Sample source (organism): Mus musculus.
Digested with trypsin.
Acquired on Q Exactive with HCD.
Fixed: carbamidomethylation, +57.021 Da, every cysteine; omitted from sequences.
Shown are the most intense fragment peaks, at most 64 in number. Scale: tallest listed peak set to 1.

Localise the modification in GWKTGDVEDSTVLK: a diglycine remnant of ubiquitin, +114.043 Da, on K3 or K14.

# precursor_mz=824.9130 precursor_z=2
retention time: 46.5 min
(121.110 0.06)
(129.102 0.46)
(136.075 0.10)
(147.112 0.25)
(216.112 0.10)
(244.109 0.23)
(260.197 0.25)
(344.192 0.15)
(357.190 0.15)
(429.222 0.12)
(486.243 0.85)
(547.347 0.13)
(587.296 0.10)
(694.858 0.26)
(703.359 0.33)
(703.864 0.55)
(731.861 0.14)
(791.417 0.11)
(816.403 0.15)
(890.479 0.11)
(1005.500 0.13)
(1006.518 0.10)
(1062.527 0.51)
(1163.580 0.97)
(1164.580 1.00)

b3+ at 486.243, y10+ at 1062.527 and y11+ at 1163.580: consistent with K3, not with K14. The modification is assigned to K3: GWK[GG]TGDVEDSTVLK.

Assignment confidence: 99%
Fragment assignments:
129.102: y1-H2O+
147.112: y1+
216.112: a2+
244.109: b2+
260.197: y2+
344.192: internal K[GG]T
429.222: internal WK[GG]
486.243: b3+
547.347: y5+
587.296: b4+
694.858: y12-NH3++
703.359: y12++
703.864: y12++ 13C
791.417: y7+
816.403: precursor-NH3++
890.479: y8+
1005.500: y9+
1062.527: y10+
1163.580: y11+
1164.580: y11+ 13C